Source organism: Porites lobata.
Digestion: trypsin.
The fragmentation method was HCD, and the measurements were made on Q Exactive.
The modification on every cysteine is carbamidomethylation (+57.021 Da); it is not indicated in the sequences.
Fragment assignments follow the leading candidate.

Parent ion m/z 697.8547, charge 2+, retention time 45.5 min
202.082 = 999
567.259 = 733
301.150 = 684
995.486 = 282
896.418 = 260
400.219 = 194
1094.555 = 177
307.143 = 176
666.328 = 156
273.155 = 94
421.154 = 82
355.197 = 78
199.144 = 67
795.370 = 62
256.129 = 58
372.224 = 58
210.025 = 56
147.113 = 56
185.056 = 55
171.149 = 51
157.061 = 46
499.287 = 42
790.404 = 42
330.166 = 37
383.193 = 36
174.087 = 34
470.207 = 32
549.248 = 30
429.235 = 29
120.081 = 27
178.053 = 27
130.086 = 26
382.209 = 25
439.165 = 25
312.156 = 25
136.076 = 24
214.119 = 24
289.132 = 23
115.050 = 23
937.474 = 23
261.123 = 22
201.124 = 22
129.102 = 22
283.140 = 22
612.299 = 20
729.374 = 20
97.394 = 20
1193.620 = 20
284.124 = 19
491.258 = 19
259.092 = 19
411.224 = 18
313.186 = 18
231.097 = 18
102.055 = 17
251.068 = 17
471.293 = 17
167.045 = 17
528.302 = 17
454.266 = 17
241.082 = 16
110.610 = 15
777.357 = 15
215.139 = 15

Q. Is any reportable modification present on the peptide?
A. No modifications to list.

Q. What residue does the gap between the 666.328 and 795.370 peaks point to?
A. The separation is 129.042, consistent with glutamate (E) at residue mass 129.043.

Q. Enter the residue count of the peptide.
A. Length: 12 residues.

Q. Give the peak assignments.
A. 102.055 is immonium E | 129.102 is y1-18 | 130.086 is y1-17 | 136.076 is immonium Y | 147.113 is y1 | 171.149 is int VV-28 | 174.087 is a2 | 185.056 is b2-17 | 199.144 is int VV | 201.124 is int VT | 202.082 is b2 | 214.119 is int NV | 231.097 is int TE | 261.123 is int PY | 273.155 is a3 | 283.140 is b3-18 | 284.124 is b3-17 | 289.132 is y2-18 | 301.150 is b3 | 307.143 is y2 | 312.156 is int VTE-18 | 313.186 is int NVV | 330.166 is int VTE | 372.224 is a4 | 382.209 is b4-18 | 383.193 is b4-17 | 400.219 is b4 | 421.154 is int PYC | 429.235 is int VVTE | 470.207 is y3 | 471.293 is a5 | 499.287 is b5 | 549.248 is y4-18 | 567.259 is y4 | 666.328 is y5 | 729.374 is b7 | 777.357 is y6-18 | 795.370 is y6 | 896.418 is y7 | 995.486 is y8 | 1094.555 is y9 | 1193.620 is y10

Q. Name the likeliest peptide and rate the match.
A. SNVVVTEVPYCK (0.99)

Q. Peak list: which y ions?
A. y1, y2, y3, y4, y5, y6, y7, y8, y9 and y10.

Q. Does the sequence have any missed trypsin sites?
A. The peptide contains none.

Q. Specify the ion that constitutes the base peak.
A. What appears at m/z 202.082 is b2, namely the first 2 residues (SN), charge 1+.